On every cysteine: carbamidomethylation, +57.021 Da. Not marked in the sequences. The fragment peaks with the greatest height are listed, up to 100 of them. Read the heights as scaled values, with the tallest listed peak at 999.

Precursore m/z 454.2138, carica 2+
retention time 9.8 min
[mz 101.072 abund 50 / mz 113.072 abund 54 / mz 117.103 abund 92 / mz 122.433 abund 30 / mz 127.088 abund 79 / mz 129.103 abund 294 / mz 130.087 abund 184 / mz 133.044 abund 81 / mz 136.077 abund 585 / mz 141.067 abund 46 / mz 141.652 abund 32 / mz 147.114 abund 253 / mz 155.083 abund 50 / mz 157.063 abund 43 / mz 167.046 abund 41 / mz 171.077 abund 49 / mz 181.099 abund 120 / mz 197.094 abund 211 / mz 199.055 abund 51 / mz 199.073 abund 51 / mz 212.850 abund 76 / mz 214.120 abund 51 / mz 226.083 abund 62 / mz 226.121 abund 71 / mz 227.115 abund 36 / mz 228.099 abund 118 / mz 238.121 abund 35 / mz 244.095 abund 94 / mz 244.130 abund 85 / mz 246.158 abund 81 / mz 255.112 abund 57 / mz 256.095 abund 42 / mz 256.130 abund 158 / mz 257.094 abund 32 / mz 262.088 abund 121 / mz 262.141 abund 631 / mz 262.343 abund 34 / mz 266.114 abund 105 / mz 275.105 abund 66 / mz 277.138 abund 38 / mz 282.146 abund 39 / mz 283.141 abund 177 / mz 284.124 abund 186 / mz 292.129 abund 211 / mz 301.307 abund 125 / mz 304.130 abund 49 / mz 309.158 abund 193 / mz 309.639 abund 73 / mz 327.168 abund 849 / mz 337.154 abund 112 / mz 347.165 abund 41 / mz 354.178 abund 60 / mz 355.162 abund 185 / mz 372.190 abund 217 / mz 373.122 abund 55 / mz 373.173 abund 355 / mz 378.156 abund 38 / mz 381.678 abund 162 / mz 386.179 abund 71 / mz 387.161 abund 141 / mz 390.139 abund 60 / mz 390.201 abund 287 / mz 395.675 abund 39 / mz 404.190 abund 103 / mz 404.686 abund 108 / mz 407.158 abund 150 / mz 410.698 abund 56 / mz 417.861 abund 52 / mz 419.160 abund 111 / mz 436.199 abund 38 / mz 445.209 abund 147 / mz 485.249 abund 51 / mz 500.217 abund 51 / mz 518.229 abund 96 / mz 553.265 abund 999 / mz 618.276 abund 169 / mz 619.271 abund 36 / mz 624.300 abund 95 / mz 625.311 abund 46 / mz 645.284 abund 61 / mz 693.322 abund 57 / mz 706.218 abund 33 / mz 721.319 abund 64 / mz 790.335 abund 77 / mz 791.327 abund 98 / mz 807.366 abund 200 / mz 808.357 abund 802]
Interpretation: VN[-17.0265]SAYQDK (confidence 0.75)
Fragment ions:
- imm Q, 101.072
- y1-H2O, 129.103
- y1-NH3, 130.087
- imm Y, 136.077
- y1, 147.114
- b2, 197.094
- int(QD), 244.095
- y2-H2O, 244.130
- int(N[-17.0265]SA), 256.095
- a3, 256.130
- y2, 262.141
- b3-H2O, 266.114
- y4 2+, 277.138
- b3, 284.124
- int(YQ), 292.129
- a4, 327.168
- b4-H2O, 337.154
- y6-H2O 2+, 347.165
- b4, 355.162
- y3-H2O, 372.190
- y3-NH3, 373.173
- y3, 390.201
- y7-H2O 2+, 395.675
- y7 2+, 404.686
- int(YQD), 407.158
- int(N[-17.0265]SAY), 419.160
- parent-H2O 2+, 445.209
- b5-H2O, 500.217
- b5, 518.229
- y4, 553.265
- y5, 624.300
- y6-H2O, 693.322
- y7-H2O, 790.335
- y7-NH3, 791.327
- y7, 808.357

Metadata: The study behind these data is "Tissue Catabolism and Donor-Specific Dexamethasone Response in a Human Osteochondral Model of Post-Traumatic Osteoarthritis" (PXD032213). Sample organism: Homo sapiens. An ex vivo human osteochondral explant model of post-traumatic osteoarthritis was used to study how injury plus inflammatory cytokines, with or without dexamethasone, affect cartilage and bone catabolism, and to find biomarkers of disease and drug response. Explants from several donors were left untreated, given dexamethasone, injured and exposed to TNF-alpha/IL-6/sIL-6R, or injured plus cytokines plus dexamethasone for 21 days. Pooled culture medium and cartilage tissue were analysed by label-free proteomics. The sample: material: explant culture medium; clinical group: normal (Collins grade 0-1); treatment: mechanical injury + TNF-alpha/IL-6/sIL-6R; dose: 60% strain impact; 25 ng/mL TNF-alpha + 50 ng/mL IL-6 + 250 ng/mL sIL-6R; time: pooled medium days 3-21; medium: low-glucose phenol red-free DMEM. The proteins were cleaved with trypsin. How were the spectra acquired? On Q Exactive HF-X, using HCD.